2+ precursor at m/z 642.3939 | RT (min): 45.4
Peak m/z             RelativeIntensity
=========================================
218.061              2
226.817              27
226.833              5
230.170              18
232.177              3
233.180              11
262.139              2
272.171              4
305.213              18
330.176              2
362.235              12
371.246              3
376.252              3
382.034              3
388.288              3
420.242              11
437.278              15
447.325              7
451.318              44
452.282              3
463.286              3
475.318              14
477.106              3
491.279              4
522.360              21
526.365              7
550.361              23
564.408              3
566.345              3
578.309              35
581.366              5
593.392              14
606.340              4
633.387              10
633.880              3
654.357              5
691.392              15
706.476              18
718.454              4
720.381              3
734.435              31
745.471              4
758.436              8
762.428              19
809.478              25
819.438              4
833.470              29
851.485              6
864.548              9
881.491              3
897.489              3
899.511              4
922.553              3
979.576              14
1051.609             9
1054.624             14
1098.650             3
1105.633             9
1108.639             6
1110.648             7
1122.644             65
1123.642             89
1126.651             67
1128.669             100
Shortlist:
  [+304.2071]-GTDLAAK[+304.2071]: 98%
Modifications: a TMTpro tag on the N-terminus and a TMTpro tag on K7; Elemental formula: C44[13C]14H100N10[15N]4O17; Calculated monoisotopic mass: 1282.7742 Da; Bonds covered: 6 of 6; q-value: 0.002; Source protein: Two-component response regulator (Bd0233, Q6MR66); Residues: 24-30; Observed mass: 1282.773 Da; Residues whose order the peaks leave open: none
Annotated peaks:
451.318,y1+ +K[+304.2071]
522.360,y2+ +A
593.392,y3+ +A
706.476,y4+ +L
922.553,y6+ +TD
362.235,b1+ +[+304.2071]-G
463.286,b2+ +T
578.309,b3+ +D
691.392,b4+ +L
762.428,b5+ +A
833.470,b6+ +A
734.435,a5+
633.387,p-H2O++
633.880,p-NH3++
305.213,intact tag

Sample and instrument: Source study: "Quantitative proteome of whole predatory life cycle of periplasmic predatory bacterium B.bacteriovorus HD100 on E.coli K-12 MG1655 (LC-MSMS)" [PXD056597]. Species: Bdellovibrio bacteriovorus HD100. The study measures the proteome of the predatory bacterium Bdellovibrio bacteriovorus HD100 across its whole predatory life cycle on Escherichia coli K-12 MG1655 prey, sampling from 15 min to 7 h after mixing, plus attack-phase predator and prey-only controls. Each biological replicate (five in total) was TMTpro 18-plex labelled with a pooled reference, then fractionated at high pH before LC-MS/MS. Experimental condition: strain: HD100 and K-12 MG1655; material: cell pellet; genotype: wild type; medium: Ca/HEPES buffer. Proteolysis was carried out with trypsin. Note that the instrument was Orbitrap Fusion Lumos.